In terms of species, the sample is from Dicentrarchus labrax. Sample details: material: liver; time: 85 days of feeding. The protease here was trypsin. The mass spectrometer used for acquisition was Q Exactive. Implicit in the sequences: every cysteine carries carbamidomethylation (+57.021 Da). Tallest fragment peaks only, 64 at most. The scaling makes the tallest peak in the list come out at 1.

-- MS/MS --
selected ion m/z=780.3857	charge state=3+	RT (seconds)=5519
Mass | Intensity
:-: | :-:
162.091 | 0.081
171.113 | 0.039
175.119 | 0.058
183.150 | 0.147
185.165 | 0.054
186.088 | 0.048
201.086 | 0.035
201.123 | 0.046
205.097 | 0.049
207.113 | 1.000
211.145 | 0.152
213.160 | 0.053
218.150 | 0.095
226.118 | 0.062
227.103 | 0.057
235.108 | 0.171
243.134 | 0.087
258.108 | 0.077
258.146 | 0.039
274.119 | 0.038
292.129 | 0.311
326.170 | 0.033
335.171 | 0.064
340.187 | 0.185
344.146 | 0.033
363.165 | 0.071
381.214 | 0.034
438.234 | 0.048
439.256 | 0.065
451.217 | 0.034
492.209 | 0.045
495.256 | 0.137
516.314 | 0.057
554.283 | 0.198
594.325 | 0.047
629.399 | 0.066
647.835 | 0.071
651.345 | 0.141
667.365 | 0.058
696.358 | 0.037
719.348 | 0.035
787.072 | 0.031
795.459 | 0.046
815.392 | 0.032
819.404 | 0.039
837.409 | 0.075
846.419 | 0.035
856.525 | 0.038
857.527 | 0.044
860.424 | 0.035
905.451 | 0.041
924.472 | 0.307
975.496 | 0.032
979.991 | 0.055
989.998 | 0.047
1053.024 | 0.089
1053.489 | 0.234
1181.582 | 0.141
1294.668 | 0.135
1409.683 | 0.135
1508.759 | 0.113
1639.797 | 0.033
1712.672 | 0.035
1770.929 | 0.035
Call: SFGAEPLEVDLKESGEGVGGYAK
P(correct): 99%
Calculated mass: 2338.1329 Da
Precursor mass error: +1.0 ppm
Matched intensity: 81%
Bond coverage: 17 of 22
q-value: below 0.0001
Residues whose order the peaks leave open: S1-F2, P6-L7, E13-S14, G15-E16, A22-K23
Explained peaks:
* 218.15 = y2 +AK
* 381.21 = y3 +Y
* 438.23 = y4 +G
* 495.26 = y5 +G
* 594.33 = y6 +V
* 651.35 = y7 +G
* 837.41 = y9 +GE
* 1053.49 = y11 +ES
* 1181.58 = y12 +K
* 1294.67 = y13 +L
* 647.84 = y13²⁺
* 1409.68 = y14 +D
* 1508.76 = y15 +V
* 819.40 = y16²⁺ +E
* 924.47 = y18²⁺ +PL
* 1053.02 = y21²⁺ +GAE
* 235.11 = b2 +SF
* 292.13 = b3 +G
* 363.17 = b4 +A
* 492.21 = b5 +E
* 201.12 = y2-NH3
* 979.99 = y19-H2O²⁺
* 274.12 = b3-H2O
* 207.11 = a2
* 335.17 = a4
* 183.15 = internal PL-CO
* 201.09 = internal AE
* 205.10 = internal FG
* 211.15 = internal PL
* 227.10 = internal EP
* 243.13 = internal LE
* 258.11 = internal GAE
* 258.15 = internal KE
* 340.19 = internal EPL
* 344.15 = internal EVD
* 439.26 = internal PLEV
* 554.28 = internal PLEVD
* 667.37 = internal PLEVDL